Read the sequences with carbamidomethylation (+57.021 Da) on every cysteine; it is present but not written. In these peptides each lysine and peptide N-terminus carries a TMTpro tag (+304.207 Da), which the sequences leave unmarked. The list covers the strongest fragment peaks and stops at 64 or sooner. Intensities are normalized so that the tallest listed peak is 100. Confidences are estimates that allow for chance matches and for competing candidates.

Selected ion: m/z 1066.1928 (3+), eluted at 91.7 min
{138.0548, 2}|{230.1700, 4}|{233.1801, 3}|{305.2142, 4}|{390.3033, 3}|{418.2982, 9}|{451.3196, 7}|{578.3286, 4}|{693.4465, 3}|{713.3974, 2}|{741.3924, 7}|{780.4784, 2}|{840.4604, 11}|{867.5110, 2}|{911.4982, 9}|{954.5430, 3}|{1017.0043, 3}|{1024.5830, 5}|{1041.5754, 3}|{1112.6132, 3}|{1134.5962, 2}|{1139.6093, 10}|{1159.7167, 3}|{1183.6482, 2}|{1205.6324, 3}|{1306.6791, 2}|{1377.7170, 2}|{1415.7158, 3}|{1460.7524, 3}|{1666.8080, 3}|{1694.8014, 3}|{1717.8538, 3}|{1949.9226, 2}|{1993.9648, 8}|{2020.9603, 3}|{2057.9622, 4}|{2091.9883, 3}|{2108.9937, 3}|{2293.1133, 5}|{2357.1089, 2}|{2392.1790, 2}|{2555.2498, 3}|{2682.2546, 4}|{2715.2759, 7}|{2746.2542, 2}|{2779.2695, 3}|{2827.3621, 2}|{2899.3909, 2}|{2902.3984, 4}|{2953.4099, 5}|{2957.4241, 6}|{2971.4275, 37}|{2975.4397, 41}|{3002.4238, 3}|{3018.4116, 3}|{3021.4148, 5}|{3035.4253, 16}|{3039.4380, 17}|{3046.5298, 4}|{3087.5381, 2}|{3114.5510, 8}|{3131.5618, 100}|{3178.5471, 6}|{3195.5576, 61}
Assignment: LCYVALDFEQEM[Oxidation]ATAASSSSLEK + a sodium ion in place of a proton (+21.982 Da) (site open) (confidence 0.90)
Neutral mass: 3195.557 Da
Annotated peaks: tag ion = 305.2142, a1 = 390.3033, b1 = 418.2982, y1 = 451.3196, b2 = 578.3286, y3 = 693.4465, a3 = 713.3974, b3 = 741.3924, y4 = 780.4784, b4 = 840.4604, y5 = 867.5110, b5 = 911.4982, y6 = 954.5430, b6 = 1024.5830, y7 = 1041.5754, y8 = 1112.6132, b7 = 1139.6093, y9 = 1183.6482, b9 = 1415.7158, a11 = 1666.8080, b11 = 1694.8014, y14-CH4SO = 1717.8538, b14-CH4SO = 1949.9226, y16-CH4SO = 1993.9648, b15-CH4SO = 2020.9603, y16 = 2057.9622, b16-CH4SO = 2091.9883, y17-CH4SO = 2108.9937, y19-CH4SO = 2293.1133, y19 = 2357.1089, y20-CH4SO = 2392.1790, y21-CH4SO = 2555.2498, b22-CH4SO = 2682.2546, y22-CH4SO = 2715.2759, b22 = 2746.2542, y22 = 2779.2695

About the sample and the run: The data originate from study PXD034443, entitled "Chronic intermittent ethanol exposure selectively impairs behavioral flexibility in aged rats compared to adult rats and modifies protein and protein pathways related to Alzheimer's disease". The sample is from Rattus norvegicus. Conditions of this sample: material: hippocampus; time: aged (70 weeks old at start); tmt mix: ethanol gavage and water gavage rats; fraction: 2. The digestion used trypsin. The mass spectrometer was Q Exactive HF.